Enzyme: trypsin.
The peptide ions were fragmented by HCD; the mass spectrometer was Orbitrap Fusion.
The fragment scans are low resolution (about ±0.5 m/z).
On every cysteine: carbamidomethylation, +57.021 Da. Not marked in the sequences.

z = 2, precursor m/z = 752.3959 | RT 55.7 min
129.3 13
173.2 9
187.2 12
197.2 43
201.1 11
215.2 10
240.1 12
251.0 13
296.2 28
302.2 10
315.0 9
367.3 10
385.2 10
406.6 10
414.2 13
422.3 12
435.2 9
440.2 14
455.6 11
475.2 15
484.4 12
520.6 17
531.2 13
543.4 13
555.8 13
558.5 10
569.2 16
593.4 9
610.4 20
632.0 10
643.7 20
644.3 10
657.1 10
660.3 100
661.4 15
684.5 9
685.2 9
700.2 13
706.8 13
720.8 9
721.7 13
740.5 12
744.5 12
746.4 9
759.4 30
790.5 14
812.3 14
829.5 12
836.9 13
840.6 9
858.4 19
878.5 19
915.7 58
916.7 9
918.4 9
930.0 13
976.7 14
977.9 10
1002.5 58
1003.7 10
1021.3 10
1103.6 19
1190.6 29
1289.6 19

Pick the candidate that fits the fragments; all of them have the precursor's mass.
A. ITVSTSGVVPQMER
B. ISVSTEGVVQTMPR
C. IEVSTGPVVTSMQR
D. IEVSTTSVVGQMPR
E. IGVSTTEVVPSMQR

A

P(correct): 0.99
Peak identities:
y(5)+ 660.3
y(8)+ 915.7
y(9)+ 1002.5
b(2)-H2O+ 197.2
y(6)+ 759.4
y(11)+ 1190.6
b(3)-H2O+ 296.2
y(7)+ 858.4
y(12)+ 1289.6
y(10)+ 1103.6
y(5)+ iso1 661.4
a(2)+ 187.2
y(9)+ iso1 1003.7
b(2)+ 215.2
y(3)+ 435.2
y(8)+ iso1 916.7